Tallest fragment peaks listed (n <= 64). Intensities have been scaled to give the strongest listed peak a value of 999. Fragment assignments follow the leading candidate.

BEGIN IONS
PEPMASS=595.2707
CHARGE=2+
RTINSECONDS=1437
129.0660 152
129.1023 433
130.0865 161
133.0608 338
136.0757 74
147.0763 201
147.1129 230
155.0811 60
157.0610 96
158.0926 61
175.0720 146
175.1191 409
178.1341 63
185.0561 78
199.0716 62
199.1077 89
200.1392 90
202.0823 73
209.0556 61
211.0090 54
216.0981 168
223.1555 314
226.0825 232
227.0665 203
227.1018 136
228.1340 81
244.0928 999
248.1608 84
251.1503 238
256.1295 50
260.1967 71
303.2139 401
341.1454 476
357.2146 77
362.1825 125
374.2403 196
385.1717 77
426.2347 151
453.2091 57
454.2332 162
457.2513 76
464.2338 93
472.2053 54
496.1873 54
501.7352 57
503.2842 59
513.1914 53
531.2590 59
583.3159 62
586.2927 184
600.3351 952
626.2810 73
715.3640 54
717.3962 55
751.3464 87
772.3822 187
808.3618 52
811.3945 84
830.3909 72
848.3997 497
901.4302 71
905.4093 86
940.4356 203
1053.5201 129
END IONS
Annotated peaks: y1-H2O 129.1023, y1-NH3 130.0865, a2 147.0763, y1 147.1129, b2-H2O 157.0610, b2 175.0720, y2 260.1967, int(PEN) 341.1454, y3-NH3 357.2146, y3 374.2403, int(PENI) 454.2332, y4 503.2842, y5-NH3 583.3159, y5 600.3351, y6 715.3640, y7 772.3822, y8 901.4302
Potential peptides:
- SSNEGDPENIK (confidence 99%)
Calculated mass: 1188.5259 Da; Precursor mass error: +0.8 ppm; Residues the ladder does not order: none

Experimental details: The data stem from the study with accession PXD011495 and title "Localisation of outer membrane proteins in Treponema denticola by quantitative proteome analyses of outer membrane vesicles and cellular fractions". Source species: Treponema denticola ATCC 35405. Recorded for this sample: strain: ATCC 35405. Enzymatic digestion was performed using trypsin. These spectra were measured on Q Exactive.